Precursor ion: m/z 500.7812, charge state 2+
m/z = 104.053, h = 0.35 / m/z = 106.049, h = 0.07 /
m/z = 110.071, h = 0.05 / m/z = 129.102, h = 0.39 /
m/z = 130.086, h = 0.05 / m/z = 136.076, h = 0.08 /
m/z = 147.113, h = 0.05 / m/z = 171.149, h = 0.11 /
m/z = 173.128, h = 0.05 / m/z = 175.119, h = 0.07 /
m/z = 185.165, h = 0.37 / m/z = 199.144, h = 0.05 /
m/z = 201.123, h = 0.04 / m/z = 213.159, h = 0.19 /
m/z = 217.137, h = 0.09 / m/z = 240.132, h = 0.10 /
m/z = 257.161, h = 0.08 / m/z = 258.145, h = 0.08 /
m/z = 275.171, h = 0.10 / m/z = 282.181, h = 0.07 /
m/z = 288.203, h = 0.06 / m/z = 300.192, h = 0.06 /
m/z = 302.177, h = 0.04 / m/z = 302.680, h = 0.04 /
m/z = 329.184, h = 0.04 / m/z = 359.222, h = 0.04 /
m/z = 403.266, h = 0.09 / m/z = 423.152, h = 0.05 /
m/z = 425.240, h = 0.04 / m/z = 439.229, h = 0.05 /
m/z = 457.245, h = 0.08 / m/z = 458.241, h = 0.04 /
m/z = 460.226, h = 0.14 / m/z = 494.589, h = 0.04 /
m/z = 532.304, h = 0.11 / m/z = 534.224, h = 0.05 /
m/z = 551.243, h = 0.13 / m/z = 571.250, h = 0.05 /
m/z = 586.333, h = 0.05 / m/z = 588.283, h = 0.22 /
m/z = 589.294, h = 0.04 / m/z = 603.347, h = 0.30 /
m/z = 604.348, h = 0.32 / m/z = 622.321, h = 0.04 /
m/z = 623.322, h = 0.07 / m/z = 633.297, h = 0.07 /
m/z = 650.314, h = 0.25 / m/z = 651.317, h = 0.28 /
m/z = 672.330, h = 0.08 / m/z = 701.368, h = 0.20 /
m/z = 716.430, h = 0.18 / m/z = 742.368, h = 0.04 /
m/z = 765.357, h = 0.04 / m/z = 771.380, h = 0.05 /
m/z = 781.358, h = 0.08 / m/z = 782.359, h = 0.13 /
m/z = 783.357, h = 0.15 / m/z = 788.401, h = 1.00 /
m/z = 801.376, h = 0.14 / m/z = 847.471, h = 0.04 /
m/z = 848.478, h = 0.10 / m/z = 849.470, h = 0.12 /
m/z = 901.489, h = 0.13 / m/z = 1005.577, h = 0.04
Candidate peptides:
1) VLSLQNGNR	near certain, 99%
PTMs: none
Molecular formula: C41H73N15O14
Precursor error: +1.7 ppm
Intensity explained: 33%
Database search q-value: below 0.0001
From protein: Nitroreductase (Amuc_2097, B2UPM8)
Location: 218-226
Organism: Akkermansia muciniphila
Fragment annotation: 175.119 = y1+; 460.226 = y4+; 588.283 = y5+; 701.368 = y6+; 788.401 = y7+; 901.489 = y8+; 213.159 = b2+; 300.192 = b3+; 771.380 = y7-NH3+; 282.181 = b3-H2O+; 185.165 = a2+; 329.184 = int SLQ
Probably co-isolated: KSDYGVMLAEKQK, charge 3, m/z 499.60; its peaks: 147.113 = y1+; 275.171 = y2+; 403.266 = y3+; 551.243 = b5+; 603.347 = y5+; 650.314 = b6+; 716.430 = y6+; 781.358 = b7+; 847.471 = y7+

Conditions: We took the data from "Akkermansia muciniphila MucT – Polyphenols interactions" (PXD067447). Biological source: Akkermansia muciniphila ATCC BAA-835. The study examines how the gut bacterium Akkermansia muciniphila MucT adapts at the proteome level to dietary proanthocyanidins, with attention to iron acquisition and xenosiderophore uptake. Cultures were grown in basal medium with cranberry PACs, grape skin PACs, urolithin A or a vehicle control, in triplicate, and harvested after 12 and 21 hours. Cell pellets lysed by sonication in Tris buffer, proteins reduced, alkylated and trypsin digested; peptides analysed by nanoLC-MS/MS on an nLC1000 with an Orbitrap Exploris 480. Recorded for this sample: strain: MucT (ATCC BAA-835); material: cells; medium: basal medium; treatment: vehicle control; time: 21 h. The protease used was trypsin. Instrument and fragmentation method: Orbitrap Exploris 480, HCD.